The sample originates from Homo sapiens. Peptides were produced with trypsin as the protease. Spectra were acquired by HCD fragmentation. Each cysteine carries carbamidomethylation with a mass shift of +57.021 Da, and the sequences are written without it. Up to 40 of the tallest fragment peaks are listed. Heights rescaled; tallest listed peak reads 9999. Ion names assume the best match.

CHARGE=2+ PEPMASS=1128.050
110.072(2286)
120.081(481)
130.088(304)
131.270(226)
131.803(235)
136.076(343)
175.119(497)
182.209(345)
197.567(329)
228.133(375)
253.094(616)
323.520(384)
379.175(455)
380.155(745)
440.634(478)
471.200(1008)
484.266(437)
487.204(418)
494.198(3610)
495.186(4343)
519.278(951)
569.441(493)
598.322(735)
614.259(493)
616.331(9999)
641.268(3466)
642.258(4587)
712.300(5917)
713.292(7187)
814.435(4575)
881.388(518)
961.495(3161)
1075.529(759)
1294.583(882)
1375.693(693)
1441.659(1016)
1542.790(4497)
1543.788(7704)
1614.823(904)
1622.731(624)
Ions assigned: 110.072 H immonium, 120.081 F immonium, 130.088 y1-NH3, 228.133 int LN, 253.094 int HD, 471.200 int HDFA, 495.186 b4, 519.278 y5, 598.322 y6-H2O, 616.331 y6, 642.258 b5, 713.292 b6, 814.435 y8, 881.388 b8, 961.495 y9, 1075.529 y10, 1294.583 b11, 1441.659 b12, 1542.790 y14, 1543.788 y14 M+1, 1622.731 b14-NH3
Top hit: (+43.01)-AQHDFAPAWLNFPTPPSSTK
Match probability: 90%
Mods: carbamylation on the N-terminus | Chemical formula: C104H147N27O30 | Intensity explained: 73% | Organism: Homo sapiens | Neutral mass: 2254.085 Da | Order not shown by the fragments: A1-D4, P7-A8, W9-L10, P13-T14, P16-K20